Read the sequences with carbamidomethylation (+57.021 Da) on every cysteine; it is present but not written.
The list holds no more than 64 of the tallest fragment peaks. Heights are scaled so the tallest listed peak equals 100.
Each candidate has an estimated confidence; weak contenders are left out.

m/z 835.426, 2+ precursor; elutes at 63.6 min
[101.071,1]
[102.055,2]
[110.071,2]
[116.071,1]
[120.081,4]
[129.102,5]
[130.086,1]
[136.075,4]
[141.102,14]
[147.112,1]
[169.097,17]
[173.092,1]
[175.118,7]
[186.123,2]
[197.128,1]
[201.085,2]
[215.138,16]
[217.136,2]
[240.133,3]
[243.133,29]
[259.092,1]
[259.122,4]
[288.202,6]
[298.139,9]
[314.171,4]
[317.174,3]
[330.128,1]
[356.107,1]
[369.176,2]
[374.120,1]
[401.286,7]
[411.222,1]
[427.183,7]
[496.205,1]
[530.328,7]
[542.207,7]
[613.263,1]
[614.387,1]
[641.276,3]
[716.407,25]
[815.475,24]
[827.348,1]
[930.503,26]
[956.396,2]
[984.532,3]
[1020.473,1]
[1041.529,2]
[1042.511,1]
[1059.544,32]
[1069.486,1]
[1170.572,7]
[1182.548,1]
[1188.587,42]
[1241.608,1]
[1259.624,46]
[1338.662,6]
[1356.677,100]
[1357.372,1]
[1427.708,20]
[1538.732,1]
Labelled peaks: {"102.055": "immonium E", "141.102": "int AP-CO", "169.097": "int AP", "173.092": "int EA-CO", "175.118": "y1", "201.085": "int EA", "215.138": "a2", "240.133": "int APA", "243.133": "b2", "259.092": "int EE", "288.202": "y2", "298.139": "int EAP", "314.171": "b3", "330.128": "int AEE", "356.107": "int EED-H2O", "369.176": "int EAPA", "374.120": "int EED", "401.286": "y3", "411.222": "b4", "427.183": "int PAEE", "530.328": "y4", "542.207": "int PAEED", "641.276": "int PAEEDV", "716.407": "y5", "815.475": "y6", "930.503": "y7", "1041.529": "y8-H2O", "1042.511": "y8-NH3", "1059.544": "y8", "1170.572": "y9-H2O", "1188.587": "y9", "1241.608": "y10-H2O", "1259.624": "y10", "1338.662": "y11-H2O", "1356.677": "y11", "1427.708": "y12", "1538.732": "y13-H2O"}
What it could be:
1) LEAPAEEDVWEILR, very high, 99%
Matched intensity: 91%
Bonds covered: 12 of 13
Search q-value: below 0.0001
Protein match: Myosin-binding protein C, cardiac-type (Mybpc3, O70468)
Protein's organism: Mus musculus
Precursor neutral mass: 1668.837 Da

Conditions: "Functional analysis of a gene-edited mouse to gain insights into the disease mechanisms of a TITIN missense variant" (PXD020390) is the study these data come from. The biological material was derived from Mus musculus. Heart proteins fractionated into myofilament and cytoplasmic fractions; digestion on S-Trap 96-well plates following the manufacturer's protocol; LC-MS/MS on a Q Exactive. Sample conditions: material: heart. Digestion was done with trypsin. Data acquired on Q Exactive.